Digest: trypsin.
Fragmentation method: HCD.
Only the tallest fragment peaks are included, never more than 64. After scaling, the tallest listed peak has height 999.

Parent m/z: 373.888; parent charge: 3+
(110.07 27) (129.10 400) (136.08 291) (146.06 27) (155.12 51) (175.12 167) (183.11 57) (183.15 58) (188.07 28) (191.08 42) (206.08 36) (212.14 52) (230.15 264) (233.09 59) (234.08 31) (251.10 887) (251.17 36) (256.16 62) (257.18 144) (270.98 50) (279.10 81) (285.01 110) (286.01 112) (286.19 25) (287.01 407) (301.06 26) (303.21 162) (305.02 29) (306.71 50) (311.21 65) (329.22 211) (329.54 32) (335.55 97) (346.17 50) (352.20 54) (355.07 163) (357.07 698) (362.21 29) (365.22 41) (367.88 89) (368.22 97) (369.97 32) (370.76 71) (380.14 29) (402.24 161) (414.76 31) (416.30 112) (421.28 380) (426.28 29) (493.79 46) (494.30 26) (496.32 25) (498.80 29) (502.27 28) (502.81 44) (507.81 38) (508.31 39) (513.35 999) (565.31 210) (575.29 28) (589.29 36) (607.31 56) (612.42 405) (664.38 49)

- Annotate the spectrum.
  175.12 y1
303.21 y2
416.30 y3
513.35 y4
257.18 y4^2
612.42 y5
306.71 y5^2
370.76 y6^2
421.28 y7^2
502.81 y8^2
335.55 y8^3
279.10 b2
380.14 b3
607.31 b5
286.19 y2-NH3
496.32 y4-NH3
494.30 y8-NH3^2
589.29 b5-H2O
251.10 a2
367.88 parent-H2O^3
368.22 parent-NH3^3
212.14 TK-H2O internal
230.15 TK internal
311.21 TKV-H2O internal
329.22 TKV internal
136.08 imm(Y)

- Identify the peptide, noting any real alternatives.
  DYTKVPIKR
Probability correct: 0.99